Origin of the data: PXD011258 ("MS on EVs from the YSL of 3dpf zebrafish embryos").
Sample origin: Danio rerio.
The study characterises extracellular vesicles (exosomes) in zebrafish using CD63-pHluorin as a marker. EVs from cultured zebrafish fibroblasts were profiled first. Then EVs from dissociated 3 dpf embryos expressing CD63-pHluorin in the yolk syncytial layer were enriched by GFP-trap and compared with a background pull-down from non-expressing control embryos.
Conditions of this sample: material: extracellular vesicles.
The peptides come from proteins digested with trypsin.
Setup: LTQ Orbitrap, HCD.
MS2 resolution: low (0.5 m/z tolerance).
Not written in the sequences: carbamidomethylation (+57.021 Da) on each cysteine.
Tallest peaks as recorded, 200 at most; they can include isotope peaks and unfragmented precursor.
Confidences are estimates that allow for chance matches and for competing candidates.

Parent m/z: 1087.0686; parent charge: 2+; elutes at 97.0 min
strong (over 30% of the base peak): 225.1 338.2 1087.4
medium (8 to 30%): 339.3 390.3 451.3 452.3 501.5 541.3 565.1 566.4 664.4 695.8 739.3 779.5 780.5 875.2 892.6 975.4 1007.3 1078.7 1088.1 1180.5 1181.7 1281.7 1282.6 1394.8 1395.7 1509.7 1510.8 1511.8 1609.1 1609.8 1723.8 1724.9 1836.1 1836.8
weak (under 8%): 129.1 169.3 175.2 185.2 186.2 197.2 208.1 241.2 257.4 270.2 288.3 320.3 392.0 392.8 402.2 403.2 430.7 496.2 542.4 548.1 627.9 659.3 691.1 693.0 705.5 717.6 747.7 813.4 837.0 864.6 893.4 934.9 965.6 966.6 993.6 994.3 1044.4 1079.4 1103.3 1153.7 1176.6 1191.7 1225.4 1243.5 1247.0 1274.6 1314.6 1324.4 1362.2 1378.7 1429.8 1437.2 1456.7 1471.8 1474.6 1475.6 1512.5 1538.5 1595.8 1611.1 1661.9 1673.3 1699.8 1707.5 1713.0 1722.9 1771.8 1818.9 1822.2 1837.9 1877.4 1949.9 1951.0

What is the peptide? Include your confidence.
SHILNVDITSQTFTDVNLR 99%

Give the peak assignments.
y1	175.2
a2	197.2
b2	225.1
y2-H2O	270.2
y2	288.3
b3-H2O	320.3
b3	338.2
y3	402.2
b4	451.3
y4	501.5
b5	565.1
b6	664.4
y6	717.6
b7	779.5
b15²⁺	837.0
b8	892.6
y8	965.6
y8 M+1	966.6
b9-H2O or y17²⁺	975.4
b9	993.6
y10	1180.5
y10 M+1	1181.7
b11-NH3	1191.7
y11	1281.7
y11 M+1	1282.6
y12	1394.8
y12 M+1	1395.7
b13	1456.7
y13	1509.7
y13 M+1	1510.8
y14	1609.1
y15	1722.9
b16	1771.8
y16-NH3	1818.9
y16	1836.1

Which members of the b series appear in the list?
b2, b3, b4, b5, b6, b7, b8, b9, b13, b15 and b16.

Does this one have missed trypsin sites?
None.

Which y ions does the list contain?
y1, y2, y3, y4, y6, y8, y10, y11, y12, y13, y14, y15 and y16.

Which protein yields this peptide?
Apolipoprotein Bb, tandem duplicate 1 isoform X1 (apobb.1, A0A8M2B7H0), residues 3378 to 3396.